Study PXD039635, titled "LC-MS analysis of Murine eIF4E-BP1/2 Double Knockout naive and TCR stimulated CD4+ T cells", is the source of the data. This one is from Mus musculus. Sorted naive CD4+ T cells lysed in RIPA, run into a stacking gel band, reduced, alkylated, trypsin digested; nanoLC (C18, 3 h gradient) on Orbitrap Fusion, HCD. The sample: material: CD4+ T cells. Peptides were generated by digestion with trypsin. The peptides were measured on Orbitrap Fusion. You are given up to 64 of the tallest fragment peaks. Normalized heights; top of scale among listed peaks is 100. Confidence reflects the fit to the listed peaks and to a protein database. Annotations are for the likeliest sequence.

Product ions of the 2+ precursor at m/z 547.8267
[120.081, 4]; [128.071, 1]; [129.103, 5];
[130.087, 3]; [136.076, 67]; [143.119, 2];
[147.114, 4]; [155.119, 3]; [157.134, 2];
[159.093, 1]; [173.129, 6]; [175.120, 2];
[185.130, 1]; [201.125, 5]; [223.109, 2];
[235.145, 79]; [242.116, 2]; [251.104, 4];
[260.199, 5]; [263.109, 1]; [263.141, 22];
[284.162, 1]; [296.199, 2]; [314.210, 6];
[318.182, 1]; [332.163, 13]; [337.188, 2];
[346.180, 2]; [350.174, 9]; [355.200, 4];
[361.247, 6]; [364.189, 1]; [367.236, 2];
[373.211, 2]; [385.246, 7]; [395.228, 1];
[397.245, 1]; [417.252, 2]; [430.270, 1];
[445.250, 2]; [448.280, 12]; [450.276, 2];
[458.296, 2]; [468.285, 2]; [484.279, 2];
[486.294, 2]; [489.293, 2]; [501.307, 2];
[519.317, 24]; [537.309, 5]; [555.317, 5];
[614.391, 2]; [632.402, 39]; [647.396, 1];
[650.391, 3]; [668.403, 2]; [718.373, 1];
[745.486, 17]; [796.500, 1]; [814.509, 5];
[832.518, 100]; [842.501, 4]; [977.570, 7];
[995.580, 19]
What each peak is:
- 147.114: y1
- 260.199: y2
- 361.247: y3
- 448.280: y4
- 519.317: y5
- 632.402: y6
- 745.486: y7
- 832.518: y8
- 995.580: y9
- 263.141: b2
- 350.174: b3
- 129.103: y1-H2O
- 130.087: y1-NH3
- 430.270: y4-H2O
- 501.307: y5-H2O
- 614.391: y6-H2O
- 814.509: y8-H2O
- 977.570: y9-H2O
- 489.293: y9-H2O²⁺
- 332.163: b3-H2O
- 445.250: b4-H2O
- 235.145: a2
- 157.134: LA-CO internal
- 173.129: SI-CO internal
- 185.130: LA internal
- 201.125: SI internal
- 223.109: YS-CO internal
- 251.104: YS internal
- 296.199: SIL-H2O internal
- 314.210: SIL internal
- 346.180: YSI-H2O internal
- 364.189: YSI internal
- 373.211: LAST internal
- 385.246: SILA internal
- 136.076: imm(Y)
Candidate peptides: {"VYSILASTLK": "99%"}
Modified residues: none; Theoretical neutral mass: 1093.6383 Da; Precursor error: +0.5 ppm; Explained intensity: 88%; Bonds covered: 9 of 9; Taxon: Mus musculus